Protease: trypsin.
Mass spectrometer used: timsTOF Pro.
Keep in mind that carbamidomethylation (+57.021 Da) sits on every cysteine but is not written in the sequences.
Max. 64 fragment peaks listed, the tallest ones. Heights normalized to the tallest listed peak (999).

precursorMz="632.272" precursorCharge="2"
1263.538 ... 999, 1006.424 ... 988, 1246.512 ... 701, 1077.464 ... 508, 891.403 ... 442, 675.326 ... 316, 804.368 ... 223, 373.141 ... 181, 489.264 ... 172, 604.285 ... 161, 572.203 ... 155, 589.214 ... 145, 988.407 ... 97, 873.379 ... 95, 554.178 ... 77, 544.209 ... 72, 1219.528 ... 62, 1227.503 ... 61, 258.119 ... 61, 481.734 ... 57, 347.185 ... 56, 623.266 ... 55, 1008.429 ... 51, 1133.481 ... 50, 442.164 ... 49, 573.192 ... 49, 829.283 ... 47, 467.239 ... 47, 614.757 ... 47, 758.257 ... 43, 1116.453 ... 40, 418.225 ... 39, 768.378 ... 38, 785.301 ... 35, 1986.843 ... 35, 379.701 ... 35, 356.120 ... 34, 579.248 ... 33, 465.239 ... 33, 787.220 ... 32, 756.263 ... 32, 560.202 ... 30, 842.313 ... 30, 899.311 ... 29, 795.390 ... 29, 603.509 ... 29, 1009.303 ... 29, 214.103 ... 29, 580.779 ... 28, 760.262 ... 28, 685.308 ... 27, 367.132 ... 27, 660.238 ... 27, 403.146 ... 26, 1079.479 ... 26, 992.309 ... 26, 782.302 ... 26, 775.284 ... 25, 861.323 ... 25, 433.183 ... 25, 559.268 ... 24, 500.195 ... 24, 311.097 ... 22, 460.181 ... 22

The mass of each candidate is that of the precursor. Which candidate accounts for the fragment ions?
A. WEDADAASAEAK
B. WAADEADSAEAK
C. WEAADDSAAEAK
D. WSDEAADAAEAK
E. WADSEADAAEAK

The answer is WADSEADAAEAK, option E. Matching b and y ions: 2 for A, 4 for B, 4 for C, 7 for D and 12 for E.

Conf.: 99%
Peaks accounted for: 258.119 is b2, 347.185 is y3, 373.141 is b3, 403.146 is ADSE internal, 418.225 is y4, 442.164 is b4-H2O, 460.181 is b4, 489.264 is y5, 589.214 is b5, 604.285 is y6, 623.266 is prec-H2O++, 675.326 is y7, 775.284 is b7, 804.368 is y8, 873.379 is y9-H2O, 891.403 is y9, 988.407 is y10-H2O, 1006.424 is y10, 1077.464 is y11, 1263.538 is prec